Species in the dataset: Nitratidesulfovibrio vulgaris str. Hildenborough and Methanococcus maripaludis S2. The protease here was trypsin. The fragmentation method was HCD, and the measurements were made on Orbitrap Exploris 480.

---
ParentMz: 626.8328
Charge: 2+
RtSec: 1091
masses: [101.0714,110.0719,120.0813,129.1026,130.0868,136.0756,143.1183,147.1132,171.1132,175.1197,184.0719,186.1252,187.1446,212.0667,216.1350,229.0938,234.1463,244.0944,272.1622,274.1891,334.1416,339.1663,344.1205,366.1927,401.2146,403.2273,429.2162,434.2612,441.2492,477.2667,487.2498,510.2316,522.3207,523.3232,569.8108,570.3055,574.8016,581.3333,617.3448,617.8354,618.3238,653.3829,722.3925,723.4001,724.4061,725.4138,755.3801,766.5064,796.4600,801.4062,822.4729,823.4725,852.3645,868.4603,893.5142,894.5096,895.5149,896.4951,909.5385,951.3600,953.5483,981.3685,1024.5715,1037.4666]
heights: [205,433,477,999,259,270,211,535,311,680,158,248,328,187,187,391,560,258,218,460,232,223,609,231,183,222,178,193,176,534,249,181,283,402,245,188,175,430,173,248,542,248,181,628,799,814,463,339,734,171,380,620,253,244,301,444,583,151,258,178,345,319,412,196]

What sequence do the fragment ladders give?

The precursor, m/z 626.8328 with charge state 2+, has neutral mass 1251.651 Da.

y series read C-terminus first; origin at water plus a proton (19.018):
y1 147.1132: +128.0954 = K
y2 234.1463: +87.0331 = S
y4 434.2612: +200.1149 = a gap that could be L/I + S, or T + V
y5 581.3333: +147.0721 = F
y7 796.4600: +215.1267 = a gap that could be K + S
y8 909.5385: +113.0785 = L/I
y9 1024.5715: +115.0330 = D
How far from the last y ion to MH+? 228.09 = a gap that could be M + P, or N + N

b-ion series, N-terminus onward, starting at 1.007 (a proton):
b2 229.0938: +228.0865 = a gap that could be M + P, or N + N
b3 344.1205: +115.0267 = D

That gives [228.0865]DL[215.1267]F[200.1149]SK; these steps do not settle the rest. Any L could be I.

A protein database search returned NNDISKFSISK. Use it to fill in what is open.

228.0865: NN, 228.086 by calculation
215.1267: SK, 215.127 by calculation
200.1149: SI, 200.116 by calculation
Its calculated mass is 1251.646 Da, and the precursor gives 1251.651.

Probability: 99%
Identified fragments: 120.08 Imm-F, 129.10 y1-H2O, 130.09 y1-NH3, 147.11 y1, 212.07 b2-NH3, 216.14 y2-H2O, 229.09 b2, 234.15 y2, 344.12 b3, 434.26 y4, 569.81 y10 2+, 581.33 y5, 618.32 p-NH3 2+, 796.46 y7, 909.54 y8, 1024.57 y9